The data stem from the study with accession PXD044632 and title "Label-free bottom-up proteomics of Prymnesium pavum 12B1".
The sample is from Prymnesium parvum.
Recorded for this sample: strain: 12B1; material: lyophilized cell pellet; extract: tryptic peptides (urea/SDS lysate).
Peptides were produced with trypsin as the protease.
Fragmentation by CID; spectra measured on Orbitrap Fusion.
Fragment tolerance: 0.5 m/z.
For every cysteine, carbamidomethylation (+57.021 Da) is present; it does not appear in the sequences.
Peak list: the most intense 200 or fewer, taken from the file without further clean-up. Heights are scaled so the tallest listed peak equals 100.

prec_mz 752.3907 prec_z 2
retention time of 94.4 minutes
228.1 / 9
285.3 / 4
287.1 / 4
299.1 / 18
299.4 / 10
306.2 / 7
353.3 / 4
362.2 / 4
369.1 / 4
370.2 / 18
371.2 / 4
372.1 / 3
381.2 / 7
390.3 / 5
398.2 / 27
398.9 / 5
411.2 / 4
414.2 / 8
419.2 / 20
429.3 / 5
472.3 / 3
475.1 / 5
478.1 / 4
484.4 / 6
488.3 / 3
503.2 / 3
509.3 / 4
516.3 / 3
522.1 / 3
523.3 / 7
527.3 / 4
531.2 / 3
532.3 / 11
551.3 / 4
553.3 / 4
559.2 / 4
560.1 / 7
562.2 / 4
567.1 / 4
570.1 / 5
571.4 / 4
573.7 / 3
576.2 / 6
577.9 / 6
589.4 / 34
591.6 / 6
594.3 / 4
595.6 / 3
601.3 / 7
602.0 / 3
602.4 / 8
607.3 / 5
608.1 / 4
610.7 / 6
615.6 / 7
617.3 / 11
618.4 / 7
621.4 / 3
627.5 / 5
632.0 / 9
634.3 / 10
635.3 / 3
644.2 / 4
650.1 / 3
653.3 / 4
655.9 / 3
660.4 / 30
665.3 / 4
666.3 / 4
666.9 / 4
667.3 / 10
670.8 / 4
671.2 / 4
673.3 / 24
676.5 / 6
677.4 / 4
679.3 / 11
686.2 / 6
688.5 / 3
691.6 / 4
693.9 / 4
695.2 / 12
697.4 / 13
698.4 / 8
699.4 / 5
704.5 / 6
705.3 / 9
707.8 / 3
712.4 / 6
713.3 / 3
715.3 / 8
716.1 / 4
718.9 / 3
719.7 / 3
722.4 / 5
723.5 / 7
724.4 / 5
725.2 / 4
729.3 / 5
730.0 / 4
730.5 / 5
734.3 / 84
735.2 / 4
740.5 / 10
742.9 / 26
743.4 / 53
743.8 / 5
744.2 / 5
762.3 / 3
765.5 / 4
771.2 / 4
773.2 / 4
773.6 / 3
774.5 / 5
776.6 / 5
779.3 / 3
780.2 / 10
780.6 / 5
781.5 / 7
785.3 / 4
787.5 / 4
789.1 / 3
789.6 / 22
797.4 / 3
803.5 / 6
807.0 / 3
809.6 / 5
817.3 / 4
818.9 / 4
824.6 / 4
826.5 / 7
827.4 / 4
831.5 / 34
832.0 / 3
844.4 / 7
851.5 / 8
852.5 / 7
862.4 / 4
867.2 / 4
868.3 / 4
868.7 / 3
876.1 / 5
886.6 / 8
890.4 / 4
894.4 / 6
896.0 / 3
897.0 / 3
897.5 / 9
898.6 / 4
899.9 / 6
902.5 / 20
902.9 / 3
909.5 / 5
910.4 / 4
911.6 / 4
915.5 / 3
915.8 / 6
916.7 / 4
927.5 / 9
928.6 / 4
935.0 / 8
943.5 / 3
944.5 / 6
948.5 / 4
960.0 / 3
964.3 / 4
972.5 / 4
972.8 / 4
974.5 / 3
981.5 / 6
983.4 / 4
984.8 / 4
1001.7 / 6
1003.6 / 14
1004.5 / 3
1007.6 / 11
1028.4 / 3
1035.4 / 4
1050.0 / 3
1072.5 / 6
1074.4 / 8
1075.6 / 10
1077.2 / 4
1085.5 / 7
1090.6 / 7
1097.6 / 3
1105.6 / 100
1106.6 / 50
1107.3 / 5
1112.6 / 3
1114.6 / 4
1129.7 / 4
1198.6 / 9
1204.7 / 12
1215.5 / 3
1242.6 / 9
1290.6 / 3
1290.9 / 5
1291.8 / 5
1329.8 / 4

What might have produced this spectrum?
GLENSTLEAGLLMR
Estimated probability: 0.99

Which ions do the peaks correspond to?
y2 at 306.2; y3 at 419.2; y4 at 532.3; y5 at 589.4; y6 at 660.4; y7 at 789.6; y8 at 902.5; y9 at 1003.6; y10 at 1090.6; y11 at 1204.7; y12²⁺ at 667.3; b4 at 414.2; b8 at 844.4; b9 at 915.5; b10 at 972.5; b11 at 1085.5; b12 at 1198.6; b7-H2O at 697.4; b9-H2O at 897.5; parent-H2O²⁺ at 743.4; b9-H2O 13C at 898.6; y9 13C at 1004.5

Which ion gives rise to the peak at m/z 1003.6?
That's y9 at m/z 1003.6, in other words the last 9 residues (TLEAGLLMR), charge 1+.

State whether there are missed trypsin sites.
Count: 0.